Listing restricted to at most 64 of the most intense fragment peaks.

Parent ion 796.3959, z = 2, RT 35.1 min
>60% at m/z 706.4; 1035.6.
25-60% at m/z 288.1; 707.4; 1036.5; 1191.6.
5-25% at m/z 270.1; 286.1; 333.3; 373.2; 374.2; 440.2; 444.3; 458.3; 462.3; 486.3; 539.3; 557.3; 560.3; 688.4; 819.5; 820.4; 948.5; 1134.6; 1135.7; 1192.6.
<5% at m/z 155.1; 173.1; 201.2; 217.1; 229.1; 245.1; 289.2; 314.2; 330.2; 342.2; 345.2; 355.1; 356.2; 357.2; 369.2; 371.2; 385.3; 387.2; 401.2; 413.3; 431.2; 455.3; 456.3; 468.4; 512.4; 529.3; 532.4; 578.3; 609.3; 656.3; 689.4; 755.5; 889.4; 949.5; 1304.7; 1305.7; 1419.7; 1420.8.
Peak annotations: y3 = 333.3, y4 = 462.3, y5 = 609.3, y6 = 706.4, y7 = 819.5, y8 = 948.5, y9 = 1035.6, y10 = 1134.6, y11 = 1191.6, y12 = 1304.7, y13 = 1419.7, b2 = 173.1, b3 = 288.1, b4 = 401.2, b5 = 458.3, b6 = 557.3, y4-H2O = 444.3, y6-H2O = 688.4, b2-H2O = 155.1, b3-H2O = 270.1, b5-H2O = 440.2, b6-H2O = 539.3, b8-H2O = 755.5, a4 = 373.2, a6 = 529.3, y6 isotope = 707.4, y7 isotope = 820.4, y8 isotope = 949.5, y9 isotope = 1036.5, y10 isotope = 1135.7, y11 isotope = 1192.6, y12 isotope = 1305.7, y13 isotope = 1420.8
Best hit: ATDLGVSEIPFEGEK, firm
Modified residues: none; Formula: C70H110N16O26; Monoisotopic mass: 1590.7777 Da; Precursor error: -0.3 ppm; Matched intensity: 82%; Cleavages seen: 11 of 14; Precursor neutral mass: 1590.777 Da; Specificity: one end was not made by the enzyme

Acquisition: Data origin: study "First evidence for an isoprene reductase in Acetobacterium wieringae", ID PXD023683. Pooled cell aggregates bead-beaten, 30 kDa filter washed, FASP with DTT/iodoacetamide and trypsin; nanoLC C18 30 min gradient, Orbitrap Fusion Lumos positive ESI data-dependent acquisition, label-free. Sample details: organism: enrichment culture (Acetobacterium wieringae and Comamonas sp.); material: cells; medium: H2/bicarbonate minimal medium; treatment: isoprene; time: 10 days. Proteolytic enzyme: trypsin. Instrument used: Orbitrap Fusion Lumos. Fragmentation used: HCD. The fragment scans are low resolution (about ±0.5 m/z).